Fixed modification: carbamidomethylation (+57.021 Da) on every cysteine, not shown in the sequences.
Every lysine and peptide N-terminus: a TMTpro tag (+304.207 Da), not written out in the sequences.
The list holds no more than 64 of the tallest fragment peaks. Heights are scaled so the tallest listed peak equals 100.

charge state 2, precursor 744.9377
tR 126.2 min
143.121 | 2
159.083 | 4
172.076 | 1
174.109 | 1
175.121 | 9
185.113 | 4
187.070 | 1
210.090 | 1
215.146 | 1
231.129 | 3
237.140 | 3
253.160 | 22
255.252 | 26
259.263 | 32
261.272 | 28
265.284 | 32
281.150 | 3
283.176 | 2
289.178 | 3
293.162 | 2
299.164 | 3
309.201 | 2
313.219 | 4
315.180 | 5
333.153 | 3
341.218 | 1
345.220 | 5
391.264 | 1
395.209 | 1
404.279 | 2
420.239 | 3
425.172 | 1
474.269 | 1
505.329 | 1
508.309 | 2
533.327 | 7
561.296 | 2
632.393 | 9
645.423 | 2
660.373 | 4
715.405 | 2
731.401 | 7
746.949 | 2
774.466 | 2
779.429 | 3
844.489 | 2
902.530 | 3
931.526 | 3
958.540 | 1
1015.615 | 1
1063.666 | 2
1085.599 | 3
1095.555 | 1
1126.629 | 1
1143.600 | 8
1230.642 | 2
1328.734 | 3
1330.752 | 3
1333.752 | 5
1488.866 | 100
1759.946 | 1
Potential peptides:
- VGALEQLAEVR	90%
Calculated mass: 1487.8632 Da | Explained intensity: 7% | Stretches of unproven order: G2-L4, A8-V10
Explained peaks:
- y1, 175.121
- b1, 404.279
- y4, 474.269
- b4, 645.423
- y6, 715.405
- b5, 774.466
- b6, 902.530
- b7, 1015.615
- y10, 1085.599

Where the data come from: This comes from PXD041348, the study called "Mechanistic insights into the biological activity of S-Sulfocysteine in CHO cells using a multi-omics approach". Species: Cricetulus griseus. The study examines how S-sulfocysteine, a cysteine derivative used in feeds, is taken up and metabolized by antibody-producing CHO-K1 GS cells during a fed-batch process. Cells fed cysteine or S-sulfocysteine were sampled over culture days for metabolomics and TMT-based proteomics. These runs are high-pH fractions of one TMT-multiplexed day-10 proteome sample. Sample details: run type: fraction series; strain: CHO-K1 GS; material: cells; extract: tryptic peptides, high pH reversed-phase fraction; fraction: fraction 2. Protease: trypsin. Data were collected on timsTOF Pro.